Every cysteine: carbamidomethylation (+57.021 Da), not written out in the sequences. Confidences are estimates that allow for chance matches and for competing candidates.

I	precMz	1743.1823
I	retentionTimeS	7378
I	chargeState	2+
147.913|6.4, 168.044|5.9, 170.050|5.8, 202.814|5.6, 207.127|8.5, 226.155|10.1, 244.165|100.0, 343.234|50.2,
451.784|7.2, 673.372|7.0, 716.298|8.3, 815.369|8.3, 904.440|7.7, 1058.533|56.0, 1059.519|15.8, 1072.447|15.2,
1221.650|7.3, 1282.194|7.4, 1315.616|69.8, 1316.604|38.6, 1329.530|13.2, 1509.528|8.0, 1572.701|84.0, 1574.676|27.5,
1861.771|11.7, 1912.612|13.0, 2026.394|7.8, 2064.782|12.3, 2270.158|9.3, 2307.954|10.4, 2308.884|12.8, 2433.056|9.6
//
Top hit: CSDGYYGDSTAGTSSDCQPCPCPGGSSCAVVPK at M+1 (high)
Formula: C138H210N40O56S5 | Calculated monoisotopic mass: 3483.3418 Da | Explained intensity: 59% | Backbone bonds with an ion: 7 of 32 | Source protein: Laminin subunit gamma-1 (LAMC1, P11047) | Protein positions: 754-786 | Neutral mass: 3484.350 Da (M+1 peak) | Order not shown by the fragments: C1-A11, G12-Q18, P19-C20, P21-C22, P23-S27, C28-V30, P32-K33
Ions assigned: y2 at 244.165 | y15 at 1572.701 | y13 at 1315.616 | y11 at 1058.533 | y3 at 343.234 | y22 at 2307.954 | y2-H2O at 226.155 | y6 at 673.372

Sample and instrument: The origin of the sample is Homo sapiens. The digestion used trypsin. Precursor fragmentation: HCD.